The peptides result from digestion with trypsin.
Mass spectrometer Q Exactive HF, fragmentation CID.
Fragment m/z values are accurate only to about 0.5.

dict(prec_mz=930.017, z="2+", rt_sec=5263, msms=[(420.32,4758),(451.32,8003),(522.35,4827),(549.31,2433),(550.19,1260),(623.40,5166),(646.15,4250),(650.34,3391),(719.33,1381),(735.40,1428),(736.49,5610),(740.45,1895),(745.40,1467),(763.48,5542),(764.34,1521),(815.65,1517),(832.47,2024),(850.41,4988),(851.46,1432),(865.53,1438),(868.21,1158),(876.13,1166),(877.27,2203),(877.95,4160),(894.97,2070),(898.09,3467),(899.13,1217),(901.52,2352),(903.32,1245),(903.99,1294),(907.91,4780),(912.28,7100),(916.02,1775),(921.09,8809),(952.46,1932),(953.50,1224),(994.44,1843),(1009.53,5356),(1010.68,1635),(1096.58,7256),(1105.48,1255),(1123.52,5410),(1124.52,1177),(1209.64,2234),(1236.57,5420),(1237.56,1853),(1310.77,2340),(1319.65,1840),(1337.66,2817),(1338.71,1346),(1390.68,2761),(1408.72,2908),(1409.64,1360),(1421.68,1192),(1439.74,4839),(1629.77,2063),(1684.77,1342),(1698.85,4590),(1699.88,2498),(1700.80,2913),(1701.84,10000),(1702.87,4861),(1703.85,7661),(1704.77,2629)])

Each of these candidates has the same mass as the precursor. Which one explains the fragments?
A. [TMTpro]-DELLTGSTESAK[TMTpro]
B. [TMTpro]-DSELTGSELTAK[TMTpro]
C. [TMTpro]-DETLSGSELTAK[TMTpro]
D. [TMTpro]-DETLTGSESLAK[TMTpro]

[TMTpro]-DETLSGSELTAK[TMTpro] (C). Number of matched b and y ions: 9 for A, 16 for B, 22 for C and 14 for D.

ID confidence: near certain, 99%
Fragment matches: 451.32 y1 +K[TMTpro] | 522.35 y2 +A | 623.40 y3 +T | 736.49 y4 +L | 865.53 y5 +E | 952.46 y6 +S | 1009.53 y7 +G | 1096.58 y8 +S | 1209.64 y9 +L | 1310.77 y10 +T | 1439.74 y11 +E | 420.32 b1 +[TMTpro]-D | 549.31 b2 +E | 650.34 b3 +T | 763.48 b4 +L | 850.41 b5 +S | 994.44 b7 +GS | 1123.52 b8 +E | 1236.57 b9 +L | 1337.66 b10 +T | 1408.72 b11 +A | 1421.68 y11-H2O | 745.40 b4-H2O | 832.47 b5-H2O | 1105.48 b8-H2O | 1319.65 b10-H2O | 1390.68 b11-H2O | 735.40 a4 | 921.09 prec-H2O(2+) | 764.34 b4 M+1 | 851.46 b5 M+1 | 953.50 y6 M+1 | 1010.68 y7 M+1 | 1124.52 b8 M+1 | 1237.56 b9 M+1 | 1338.71 b10 M+1 | 1409.64 b11 M+1